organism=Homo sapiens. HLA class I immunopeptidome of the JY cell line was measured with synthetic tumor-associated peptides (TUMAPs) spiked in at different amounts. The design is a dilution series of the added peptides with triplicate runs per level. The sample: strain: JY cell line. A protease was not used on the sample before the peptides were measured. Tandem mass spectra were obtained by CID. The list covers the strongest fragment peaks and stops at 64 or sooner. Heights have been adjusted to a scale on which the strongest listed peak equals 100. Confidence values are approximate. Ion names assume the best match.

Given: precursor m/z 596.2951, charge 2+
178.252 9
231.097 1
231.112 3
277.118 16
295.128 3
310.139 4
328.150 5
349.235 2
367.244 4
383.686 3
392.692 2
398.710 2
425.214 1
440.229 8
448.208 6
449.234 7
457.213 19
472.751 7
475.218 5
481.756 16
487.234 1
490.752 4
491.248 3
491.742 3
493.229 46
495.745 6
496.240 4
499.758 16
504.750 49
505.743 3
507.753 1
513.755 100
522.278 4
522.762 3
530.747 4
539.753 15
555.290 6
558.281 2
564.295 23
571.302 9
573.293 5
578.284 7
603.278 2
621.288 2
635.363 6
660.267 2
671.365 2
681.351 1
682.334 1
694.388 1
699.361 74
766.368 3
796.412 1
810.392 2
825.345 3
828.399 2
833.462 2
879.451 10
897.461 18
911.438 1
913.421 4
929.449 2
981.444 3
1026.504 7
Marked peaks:
295.128: y2 +EF
493.229: y4 +PT
621.288: y5 +Q
825.345: y7 +GM(+15.99)
981.444: y8 +R
539.753: y9²⁺ +P
367.244: b3 +LPR
571.302: b5 +GM(+15.99)
699.361: b6 +Q
796.412: b7 +P
398.710: b7²⁺
897.461: b8 +T
449.234: b8²⁺
1026.504: b9 +E
513.755: b9²⁺
277.118: y2-H2O
475.218: y4-H2O
603.278: y5-H2O
507.753: y9-CH4SO²⁺
530.747: y9-H2O²⁺
349.235: b3-H2O
635.363: b6-CH4SO
681.351: b6-H2O
682.334: b6-NH3
833.462: b8-CH4SO
879.451: b8-H2O
440.229: b8-H2O²⁺
504.750: b9-H2O²⁺
671.365: a6
564.295: parent-CH4SO²⁺
231.097: internal TE
310.139: internal PTE-H2O
328.150: internal PTE
Possible sequences:
#1 LPRGM(+15.99)QPTEF - very strong, 99%
Chemical formula: C52H82N14O16S
Calculated mass: 1190.5754 Da
Mass error: +0.2 ppm
Explained intensity: 74%
Protein: Proteasome subunit beta type-8 (PSMB8, P28062)
Position in protein: 44-53
Taxon: Homo sapiens
Observed mass: 1190.576 Da
Residues whose order the peaks leave open: G4-M5